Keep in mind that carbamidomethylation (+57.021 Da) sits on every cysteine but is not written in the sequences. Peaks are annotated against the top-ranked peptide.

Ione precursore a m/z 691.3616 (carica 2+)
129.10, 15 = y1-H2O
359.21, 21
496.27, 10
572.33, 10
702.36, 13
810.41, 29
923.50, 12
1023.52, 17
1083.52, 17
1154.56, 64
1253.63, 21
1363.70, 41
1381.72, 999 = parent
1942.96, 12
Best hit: TM[+15.9949]EINPSHPIVK
Estimated confidence: 55%
Observed mass: 1380.709 Da

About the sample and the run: Sample source (organism): Diplonema papillatum. The sample: strain: ATCC 50162; material: cells; medium: ocean salt medium with 1% horse serum and 0.04% yeast extract; time: late exponential phase. The digestion used trypsin. Instrument used: LTQ Orbitrap Elite. Multiply charged fragments may be listed at their singly charged m/z, since the data were charge-deconvoluted.